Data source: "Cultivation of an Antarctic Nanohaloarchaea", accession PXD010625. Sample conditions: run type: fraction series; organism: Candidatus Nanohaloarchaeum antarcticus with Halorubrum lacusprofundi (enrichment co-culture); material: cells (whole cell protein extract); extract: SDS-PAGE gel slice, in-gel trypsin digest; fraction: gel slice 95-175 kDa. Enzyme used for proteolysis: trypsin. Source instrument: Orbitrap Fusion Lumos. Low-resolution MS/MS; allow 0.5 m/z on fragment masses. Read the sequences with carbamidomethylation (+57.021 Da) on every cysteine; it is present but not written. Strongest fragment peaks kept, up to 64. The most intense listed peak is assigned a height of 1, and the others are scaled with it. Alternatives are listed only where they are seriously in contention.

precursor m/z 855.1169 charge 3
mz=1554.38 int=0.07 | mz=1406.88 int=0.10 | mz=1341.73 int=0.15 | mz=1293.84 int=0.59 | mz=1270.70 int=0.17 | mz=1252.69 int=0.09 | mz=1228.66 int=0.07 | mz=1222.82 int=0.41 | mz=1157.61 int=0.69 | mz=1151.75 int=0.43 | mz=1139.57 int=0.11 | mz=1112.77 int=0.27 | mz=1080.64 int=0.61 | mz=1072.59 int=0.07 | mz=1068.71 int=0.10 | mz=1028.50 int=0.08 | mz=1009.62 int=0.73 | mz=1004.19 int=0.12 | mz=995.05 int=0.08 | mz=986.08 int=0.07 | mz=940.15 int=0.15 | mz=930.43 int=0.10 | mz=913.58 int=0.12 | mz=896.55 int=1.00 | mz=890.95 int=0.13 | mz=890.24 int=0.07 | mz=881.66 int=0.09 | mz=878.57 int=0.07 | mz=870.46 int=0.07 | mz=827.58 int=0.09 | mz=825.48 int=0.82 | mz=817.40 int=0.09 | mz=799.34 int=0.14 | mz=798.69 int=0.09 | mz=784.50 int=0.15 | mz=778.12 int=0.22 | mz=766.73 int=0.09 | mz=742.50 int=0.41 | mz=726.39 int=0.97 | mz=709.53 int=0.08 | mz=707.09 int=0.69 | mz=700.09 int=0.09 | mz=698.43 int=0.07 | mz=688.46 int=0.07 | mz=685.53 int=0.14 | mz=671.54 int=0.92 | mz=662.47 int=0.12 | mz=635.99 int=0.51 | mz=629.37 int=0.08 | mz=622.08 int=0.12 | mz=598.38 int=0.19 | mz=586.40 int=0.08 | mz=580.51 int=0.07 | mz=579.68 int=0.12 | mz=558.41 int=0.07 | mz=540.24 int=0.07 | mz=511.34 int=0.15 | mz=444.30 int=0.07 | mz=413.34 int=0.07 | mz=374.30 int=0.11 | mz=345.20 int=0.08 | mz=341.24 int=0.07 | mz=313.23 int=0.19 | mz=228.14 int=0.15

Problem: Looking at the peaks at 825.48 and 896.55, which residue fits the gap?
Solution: The gap amounts to 71.07; the matching residue is alanine (A) at residue mass 71.04.

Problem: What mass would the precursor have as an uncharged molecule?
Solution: The value is 2562.329 Da, the product of (m/z − 1.00728) and 3.

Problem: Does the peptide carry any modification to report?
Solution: No, nothing to report.

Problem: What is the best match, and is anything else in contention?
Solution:
1) LGGISEQVEDEIAAAALAVGASHAGVK [0.99]

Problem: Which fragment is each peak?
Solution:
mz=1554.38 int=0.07 [n/a] | mz=1406.88 int=0.10 [y16] | mz=1341.73 int=0.15 [b13] | mz=1293.84 int=0.59 [y15] | mz=1270.70 int=0.17 [b12] | mz=1252.69 int=0.09 [b12-H2O] | mz=1228.66 int=0.07 [n/a] | mz=1222.82 int=0.41 [y14] | mz=1157.61 int=0.69 [b11] | mz=1151.75 int=0.43 [y13] | mz=1139.57 int=0.11 [b11-H2O] | mz=1112.77 int=0.27 [n/a] | mz=1080.64 int=0.61 [y12] | mz=1072.59 int=0.07 [n/a] | mz=1068.71 int=0.10 [y22(2+)] | mz=1028.50 int=0.08 [b10] | mz=1009.62 int=0.73 [y11] | mz=1004.19 int=0.12 [y21(2+)] | mz=995.05 int=0.08 [y21-H2O(2+)] | mz=986.08 int=0.07 [n/a] | mz=940.15 int=0.15 [y20(2+)] | mz=930.43 int=0.10 [n/a] | mz=913.58 int=0.12 [b9] | mz=896.55 int=1.00 [y10] | mz=890.95 int=0.13 [y19(2+)] | mz=890.24 int=0.07 [n/a] | mz=881.66 int=0.09 [y19-H2O(2+)] | mz=878.57 int=0.07 [y10-H2O] | mz=870.46 int=0.07 [n/a] | mz=827.58 int=0.09 [n/a] | mz=825.48 int=0.82 [y9] | mz=817.40 int=0.09 [n/a] | mz=799.34 int=0.14 [n/a] | mz=798.69 int=0.09 [y25(3+)] | mz=784.50 int=0.15 [b8] | mz=778.12 int=0.22 [b16(2+)] | mz=766.73 int=0.09 [n/a] | mz=742.50 int=0.41 [b15(2+)] | mz=726.39 int=0.97 [y8] | mz=709.53 int=0.08 [y8-NH3] | mz=707.09 int=0.69 [b14(2+)] | mz=700.09 int=0.09 [n/a] | mz=698.43 int=0.07 [n/a] | mz=688.46 int=0.07 [n/a] | mz=685.53 int=0.14 [b7] | mz=671.54 int=0.92 [b13(2+)] | mz=662.47 int=0.12 [b13-H2O(2+)] | mz=635.99 int=0.51 [b12(2+)] | mz=629.37 int=0.08 [n/a] | mz=622.08 int=0.12 [n/a] | mz=598.38 int=0.19 [y6] | mz=586.40 int=0.08 [n/a] | mz=580.51 int=0.07 [n/a] | mz=579.68 int=0.12 [n/a] | mz=558.41 int=0.07 [n/a] | mz=540.24 int=0.07 [n/a] | mz=511.34 int=0.15 [y5] | mz=444.30 int=0.07 [n/a] | mz=413.34 int=0.07 [y9(2+)] | mz=374.30 int=0.11 [y4] | mz=345.20 int=0.08 [n/a] | mz=341.24 int=0.07 [b4] | mz=313.23 int=0.19 [n/a] | mz=228.14 int=0.15 [b3]

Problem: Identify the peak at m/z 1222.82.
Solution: Ion y14 is the peak at m/z 1222.82: the last 14 residues (AAALAVGASHAGVK), charge 1+.

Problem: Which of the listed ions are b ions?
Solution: b3, b4, b7, b8, b9, b10, b11, b12, b13, b14, b15 and b16.

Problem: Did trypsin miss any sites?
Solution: None were missed.